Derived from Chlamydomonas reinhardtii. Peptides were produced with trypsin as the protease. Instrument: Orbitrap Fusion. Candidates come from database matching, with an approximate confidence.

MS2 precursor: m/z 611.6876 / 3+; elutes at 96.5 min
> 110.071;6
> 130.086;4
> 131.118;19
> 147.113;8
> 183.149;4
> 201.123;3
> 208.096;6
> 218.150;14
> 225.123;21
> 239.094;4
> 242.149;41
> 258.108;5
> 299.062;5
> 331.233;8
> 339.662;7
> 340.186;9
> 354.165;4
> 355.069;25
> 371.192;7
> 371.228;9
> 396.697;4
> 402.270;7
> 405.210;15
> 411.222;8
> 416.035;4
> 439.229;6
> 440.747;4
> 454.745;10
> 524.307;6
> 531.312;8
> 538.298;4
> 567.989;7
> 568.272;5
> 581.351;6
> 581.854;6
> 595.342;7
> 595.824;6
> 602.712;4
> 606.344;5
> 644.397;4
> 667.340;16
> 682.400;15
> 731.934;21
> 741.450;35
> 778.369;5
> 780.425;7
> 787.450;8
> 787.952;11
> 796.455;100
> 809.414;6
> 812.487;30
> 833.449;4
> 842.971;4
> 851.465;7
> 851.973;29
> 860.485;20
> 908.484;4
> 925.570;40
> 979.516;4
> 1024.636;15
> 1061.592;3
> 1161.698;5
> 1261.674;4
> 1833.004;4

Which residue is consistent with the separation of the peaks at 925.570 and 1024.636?
Gap 99.066: valine (V), residue mass 99.068.

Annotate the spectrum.
147.113 = y1 +K, 218.150 = y2 +A, 331.233 = y3 +L, 402.270 = y4 +A, 531.312 = y5 +E, 644.397 = y6 +I, 741.450 = y7 +P, 371.228 = y7 2+, 812.487 = y8 +A, 925.570 = y9 +I, 1024.636 = y10 +V, 1161.698 = y11 +H, 581.351 = y11 2+, 682.400 = y13 2+ +TT, 731.934 = y14 2+ +V, 796.455 = y15 2+ +E, 860.485 = y16 2+ +Q, 242.149 = b2 +LQ, 371.192 = b3 +E, 809.414 = b7, 405.210 = b7 2+, 908.484 = b8 +V, 454.745 = b8 2+, 130.086 = y1-NH3, 201.123 = y2-NH3, 787.450 = y15-H2O 2+, 851.973 = y16-NH3 2+, 225.123 = b2-NH3, 354.165 = b3-NH3, 396.697 = b7-NH3 2+, 258.108 = QE internal, 340.186 = PIE internal, 411.222 = APIE internal, 439.229 = VTTH internal, 524.307 = PIEAL internal, 595.342 = PIEALA internal, 110.071 = Imm-H, 581.854 = y11 2+ isotope, 787.952 = y15-H2O 2+ isotope

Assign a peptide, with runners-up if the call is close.
LQEVTTHVIAPIEALAK
Conf.: firm

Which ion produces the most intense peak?
Peak at m/z 796.455, assigned y15 2+: the last 15 residues (EVTTHVIAPIEALAK), charge 2+.

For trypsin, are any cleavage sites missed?
Zero.

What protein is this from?
4-hydroxy-3-methylbut-2-en-1-yl diphosphate synthase (ferredoxin), chloroplastic (HDS, Q4VKB7), residues 407 to 423; it is shared, with other genes numbering 1.